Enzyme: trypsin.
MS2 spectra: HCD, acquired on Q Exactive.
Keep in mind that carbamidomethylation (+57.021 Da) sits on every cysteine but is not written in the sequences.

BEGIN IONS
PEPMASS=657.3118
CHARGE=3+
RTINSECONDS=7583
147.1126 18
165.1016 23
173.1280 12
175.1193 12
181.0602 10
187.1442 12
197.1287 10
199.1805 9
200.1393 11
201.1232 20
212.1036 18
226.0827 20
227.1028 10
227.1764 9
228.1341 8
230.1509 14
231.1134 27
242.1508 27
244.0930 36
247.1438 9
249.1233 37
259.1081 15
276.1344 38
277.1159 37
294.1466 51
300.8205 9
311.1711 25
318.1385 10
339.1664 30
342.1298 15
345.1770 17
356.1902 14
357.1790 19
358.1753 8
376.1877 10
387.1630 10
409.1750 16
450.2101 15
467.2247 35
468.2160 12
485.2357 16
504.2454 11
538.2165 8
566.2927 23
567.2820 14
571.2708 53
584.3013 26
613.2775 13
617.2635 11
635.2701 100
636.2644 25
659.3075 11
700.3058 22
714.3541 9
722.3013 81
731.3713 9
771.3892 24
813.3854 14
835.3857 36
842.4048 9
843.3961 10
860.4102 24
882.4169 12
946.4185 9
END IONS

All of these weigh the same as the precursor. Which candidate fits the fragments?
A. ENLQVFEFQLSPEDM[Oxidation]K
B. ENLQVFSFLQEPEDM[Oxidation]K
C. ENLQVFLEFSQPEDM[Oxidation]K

Candidate A.

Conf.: almost certain, 99%
Labelled peaks: [(635.2701, "y5"), (722.3013, "y6"), (571.2708, "y5-CH4SO"), (294.1466, "y2"), (276.1344, "int(FQ)"), (277.1159, "int(FE)"), (249.1233, "int(FE-CO)"), (244.0930, "b2"), (835.3857, "y7"), (467.2247, "b4-H2O"), (339.1664, "b3-H2O"), (242.1508, "int(LQ)"), (584.3013, "b5"), (860.4102, "b7"), (771.3892, "y7-CH4SO"), (566.2927, "b5-H2O"), (226.0827, "b2-H2O"), (201.1232, "int(LS)"), (357.1790, "b3"), (147.1126, "y1"), (345.1770, "y3-CH4SO"), (485.2357, "b4"), (409.1750, "y3"), (342.1298, "int(PED)"), (259.1081, "int(FE-H2O)"), (567.2820, "b5-NH3"), (230.1509, "y2-CH4SO"), (356.1902, "int(NLQ)"), (173.1280, "int(LS-CO)"), (504.2454, "int(QVFE)"), (617.2635, "y5-H2O"), (200.1393, "int(NL-CO)"), (318.1385, "y5^2+"), (227.1028, "int(PE)"), (376.1877, "int(VFE)"), (842.4048, "b7-H2O"), (946.4185, "y8-NH3"), (731.3713, "b6"), (247.1438, "int(VF)"), (538.2165, "y4"), (228.1341, "int(NL)"), (358.1753, "int(VFE-H2O)")]